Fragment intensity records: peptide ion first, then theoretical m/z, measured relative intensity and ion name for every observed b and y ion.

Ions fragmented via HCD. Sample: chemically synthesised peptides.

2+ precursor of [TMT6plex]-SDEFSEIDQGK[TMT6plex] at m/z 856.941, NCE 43
317.202:24% (b1)
376.276:29% (y1)
432.229:100% (b2)
433.297:36% (y2)
561.272:57% (b3)
561.356:36% (y3)
676.383:18% (y4)
708.340:24% (b4)
789.467:10% (y5)
795.372:28% (b5)
924.415:34% (b6)
1005.541:4% (y7)
1037.499:7% (b7)
1152.526:14% (b8)
1337.606:4% (b10)

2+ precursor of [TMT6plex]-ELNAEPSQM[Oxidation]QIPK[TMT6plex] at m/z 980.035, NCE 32
359.213:13% (b1)
376.276:5% (y1)
472.297:9% (b2)
473.328:100% (y2)
586.340:11% (b3)
586.413:5% (y3)
587.329:3% (y8(2+))
657.377:15% (b4)
714.471:4% (y4)
786.419:60% (b5)
861.507:2% (y5)
883.472:2% (b6)
970.504:4% (b7)
1098.563:7% (b8)
1173.650:11% (y8)
1245.598:2% (b9)
1302.693:2% (y9)
1373.657:6% (b10)
1486.741:8% (b11)

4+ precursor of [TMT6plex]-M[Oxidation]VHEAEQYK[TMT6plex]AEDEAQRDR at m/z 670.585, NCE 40
175.119:100% (y1)
287.656:2% (y4(2+))
290.146:12% (y2)
307.170:17% (b3(2+))
323.175:29% (y5(2+))
371.691:14% (b4(2+))
377.206:13% (b1)
387.696:81% (y6(2+))
407.210:7% (b5(2+))
445.210:18% (y7(2+))
471.731:3% (b6(2+))
476.274:16% (b2)
482.921:2% (y10(3+))
535.761:3% (b7(2+))
545.250:5% (y9(2+))
574.306:5% (y4)
579.962:4% (y12(3+))
613.333:6% (b3)
617.292:5% (b8(2+))
622.976:2% (y13(3+))
645.343:6% (y5)
646.655:9% (y14(3+))
689.670:4% (y15(3+))
723.879:3% (y10(2+))
735.356:11% (y16(3+))
742.376:3% (b4)
768.379:6% (y17(3+))
774.385:13% (y6)
797.399:8% (b16(3+))
805.410:8% (y11(2+))
889.412:5% (y7)
933.961:4% (y13(2+))
969.479:16% (y14(2+))
1034.001:9% (y15(2+))
1152.064:10% (y17(2+))

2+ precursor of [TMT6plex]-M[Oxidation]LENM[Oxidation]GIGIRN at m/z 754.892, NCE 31
289.162:32% (y2)
377.206:89% (b1)
459.267:70% (y4)
490.290:38% (b2)
572.352:23% (y5)
619.332:94% (b3)
629.373:89% (y6)
688.865:100% (b10(2+))
733.375:66% (b4)
776.408:21% (y7)
890.451:72% (y8)
937.432:60% (b6)
1019.494:49% (y9)
1050.516:40% (b7)
1107.538:40% (b8)
1132.578:92% (y10)
1220.622:17% (b9)

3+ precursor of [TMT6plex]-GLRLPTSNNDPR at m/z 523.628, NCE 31
175.119:5% (y1)
272.172:56% (y2)
591.843:2% (b9(2+))
649.357:100% (b10(2+))

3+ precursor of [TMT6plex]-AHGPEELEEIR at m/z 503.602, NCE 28
175.119:12% (y1)
219.637:18% (b2(2+))
248.147:20% (b3(2+))
288.203:51% (y2)
296.674:10% (b4(2+))
301.207:11% (b1)
330.190:3% (y5(2+))
361.195:65% (b5(2+))
417.246:14% (y3)
425.716:100% (b6(2+))
438.266:47% (b2)
482.258:25% (b7(2+))
495.288:40% (b3)
507.759:30% (y8(2+))
536.269:15% (y9(2+))
546.288:29% (y4)
546.780:15% (b8(2+))
611.301:16% (b9(2+))
659.372:18% (y5)
721.383:1% (b5)
788.415:16% (y6)
850.426:2% (b6)
917.457:9% (y7)
1014.510:2% (y8)

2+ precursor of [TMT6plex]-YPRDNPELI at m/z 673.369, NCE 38
132.102:6% (y1)
245.186:10% (y2)
381.211:40% (b4(2+))
393.234:27% (b1)
438.232:22% (b5(2+))
471.281:6% (y4)
486.759:9% (b6(2+))
551.280:100% (b7(2+))
607.822:36% (b8(2+))
761.414:10% (b4)
875.457:5% (b5)
953.505:27% (y8)
1101.553:12% (b7)

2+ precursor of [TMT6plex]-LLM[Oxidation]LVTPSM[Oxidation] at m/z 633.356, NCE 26
166.053:9% (y1)
253.085:8% (y2)
350.138:76% (y3)
451.186:17% (y4)
456.338:1% (b2)
603.374:3% (b3)
716.458:8% (b4)
815.526:32% (b5)
916.574:100% (b6)
1100.659:5% (b8)

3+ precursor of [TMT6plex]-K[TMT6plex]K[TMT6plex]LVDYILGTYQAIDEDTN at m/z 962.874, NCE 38
133.061:19% (y1)
234.108:17% (y2)
349.135:3% (y3)
472.847:4% (b2(2+))
529.389:6% (b3(2+))
578.923:10% (b4(2+))
587.428:6% (b1)
636.436:100% (b5(2+))
717.968:50% (b6(2+))
774.510:59% (b7(2+))
831.052:39% (b8(2+))
859.563:33% (b9(2+))
910.087:33% (b10(2+))
944.686:1% (b2)
991.618:11% (b11(2+))
1055.648:16% (b12(2+))
1057.770:2% (b3)
1091.166:6% (b13(2+))
1156.839:2% (b4)
1205.222:1% (b15(2+))
1271.865:5% (b5)
1434.929:2% (b6)
1548.013:2% (b7)

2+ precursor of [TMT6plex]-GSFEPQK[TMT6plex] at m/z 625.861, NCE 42
287.192:15% (b1)
374.224:24% (b2)
376.276:54% (y1)
504.334:10% (y2)
521.292:31% (b3)
601.387:100% (y3)
650.335:68% (b4)
730.430:8% (y4)
747.387:5% (b5)
875.446:5% (b6)
877.498:5% (y5)
964.530:4% (y6)

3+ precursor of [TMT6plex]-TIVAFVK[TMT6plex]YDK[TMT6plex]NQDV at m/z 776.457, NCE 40
331.218:100% (b1)
444.302:85% (b2)
543.370:73% (b3)
609.405:16% (b7(2+))
614.407:68% (b4)
748.450:50% (b9(2+))
761.476:41% (b5)
832.473:53% (y5)
860.544:21% (b6)
893.001:16% (y11(2+))
947.500:13% (y6)
1110.563:13% (y7)

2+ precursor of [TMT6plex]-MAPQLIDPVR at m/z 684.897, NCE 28
175.119:7% (y1)
361.211:7% (b1)
371.240:100% (y3)
432.248:16% (b2)
486.267:2% (y4)
657.359:2% (b4)
770.443:2% (b5)
883.527:4% (b6)
937.547:9% (y8)
998.554:63% (b7)
1008.584:6% (y9)
1194.675:2% (b9)

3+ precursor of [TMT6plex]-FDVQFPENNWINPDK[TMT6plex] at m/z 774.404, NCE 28
294.681:23% (y3(2+))
351.703:11% (y4(2+))
376.276:28% (y1)
491.303:6% (y2)
492.266:6% (b2)
588.355:96% (y3)
591.334:6% (b3)
702.398:100% (y4)
719.393:30% (b4)
728.375:6% (y10(2+))
815.482:38% (y5)
866.461:79% (b5)
1001.562:5% (y6)
1092.556:8% (b7)
1206.599:5% (b8)
1320.642:18% (b9)